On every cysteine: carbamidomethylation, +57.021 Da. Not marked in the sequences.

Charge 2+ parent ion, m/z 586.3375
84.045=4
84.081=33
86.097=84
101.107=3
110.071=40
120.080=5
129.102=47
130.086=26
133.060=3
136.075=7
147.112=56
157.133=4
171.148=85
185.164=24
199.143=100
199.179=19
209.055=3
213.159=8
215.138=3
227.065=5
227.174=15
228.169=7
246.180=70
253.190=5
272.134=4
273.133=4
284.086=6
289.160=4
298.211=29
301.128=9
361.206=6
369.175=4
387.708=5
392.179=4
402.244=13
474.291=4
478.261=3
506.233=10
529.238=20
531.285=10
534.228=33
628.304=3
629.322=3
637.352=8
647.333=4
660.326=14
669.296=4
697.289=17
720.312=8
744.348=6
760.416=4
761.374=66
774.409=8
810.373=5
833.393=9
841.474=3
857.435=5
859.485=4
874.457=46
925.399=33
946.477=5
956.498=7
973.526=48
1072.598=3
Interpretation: VVVITEELRN - confident, 99%
Modified residues: none
Precursor mass error: -0.3 ppm
Bonds covered: 9 of 9
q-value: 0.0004
Protein match: Keratin 15 (krt94, A0A671TYG0)
Residues: 437-446
Observed mass: 1170.660 Da
Residues whose order the peaks leave open: none
Identified fragments:
133.060,y1
289.160,y2
402.244,y3
531.285,y4
660.326,y5
761.374,y6
874.457,y7
973.526,y8
1072.598,y9
199.143,b2
298.211,b3
272.134,y2-17
744.348,y6-17
857.435,y7-17
956.498,y8-17
478.261,y8-18^2
171.148,a2
185.164,int. VI-28
213.159,int. VI
215.138,int. IT
84.045,imm E-18
86.097,imm L/I

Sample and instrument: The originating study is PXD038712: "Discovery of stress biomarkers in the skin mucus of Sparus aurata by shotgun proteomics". Source species: Sparus aurata. Skin mucus diluted, solubilised with DTT/EDTA buffer, cleaned up with a 2D clean-up kit, SP3 preparation, trypsin/LysC digestion; nanoLC C18 (50 cm) on Q Exactive, positive DDA top-10 HCD. Sample details: material: skin mucus; treatment: hypoxia. Peptides were produced with trypsin as the protease. Spectra were acquired on Q Exactive.